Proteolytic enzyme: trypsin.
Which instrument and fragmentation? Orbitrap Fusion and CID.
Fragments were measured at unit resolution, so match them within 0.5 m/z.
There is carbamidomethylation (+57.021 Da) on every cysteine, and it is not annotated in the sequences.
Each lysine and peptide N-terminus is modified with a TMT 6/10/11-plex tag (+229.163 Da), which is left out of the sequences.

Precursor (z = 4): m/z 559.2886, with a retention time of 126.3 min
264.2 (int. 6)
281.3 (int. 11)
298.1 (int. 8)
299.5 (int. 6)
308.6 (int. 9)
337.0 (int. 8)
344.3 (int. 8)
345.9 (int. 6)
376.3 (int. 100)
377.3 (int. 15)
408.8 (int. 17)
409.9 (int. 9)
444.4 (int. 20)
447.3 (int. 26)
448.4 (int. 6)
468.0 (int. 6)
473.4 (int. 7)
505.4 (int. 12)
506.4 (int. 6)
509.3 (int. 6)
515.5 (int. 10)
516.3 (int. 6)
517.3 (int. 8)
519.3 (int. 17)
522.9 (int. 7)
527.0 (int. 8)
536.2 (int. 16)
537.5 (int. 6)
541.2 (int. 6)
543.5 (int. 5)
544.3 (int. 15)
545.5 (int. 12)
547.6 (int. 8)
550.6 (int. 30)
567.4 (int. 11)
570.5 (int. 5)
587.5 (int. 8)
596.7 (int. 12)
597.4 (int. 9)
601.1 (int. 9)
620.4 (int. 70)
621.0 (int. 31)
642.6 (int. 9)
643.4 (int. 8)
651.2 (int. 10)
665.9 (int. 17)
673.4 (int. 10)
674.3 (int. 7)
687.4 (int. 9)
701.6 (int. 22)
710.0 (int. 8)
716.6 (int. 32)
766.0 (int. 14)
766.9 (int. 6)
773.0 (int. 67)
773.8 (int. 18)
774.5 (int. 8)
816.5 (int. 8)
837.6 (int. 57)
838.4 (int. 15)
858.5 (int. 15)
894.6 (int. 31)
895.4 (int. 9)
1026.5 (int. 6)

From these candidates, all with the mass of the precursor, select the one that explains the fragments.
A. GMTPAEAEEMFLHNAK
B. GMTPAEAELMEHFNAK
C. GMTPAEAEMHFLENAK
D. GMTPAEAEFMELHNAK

Candidate C: GMTPAEAEMHFLENAK.

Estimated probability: 0.99
Explained peaks: 376.3 y1, 447.3 y2, 281.3 y3^2, 345.9 y4^2, 710.0 y10^2, 774.5 y11^2, 858.5 y13^2, 519.3 b3, 687.4 b5, 816.5 b6, 716.6 b11^2, 773.0 b12^2, 837.6 b13^2, 894.6 b14^2, 673.4 y4-NH3, 544.3 y3-NH3 or y7^2, 377.3 y1 M+1, 448.4 y2 M+1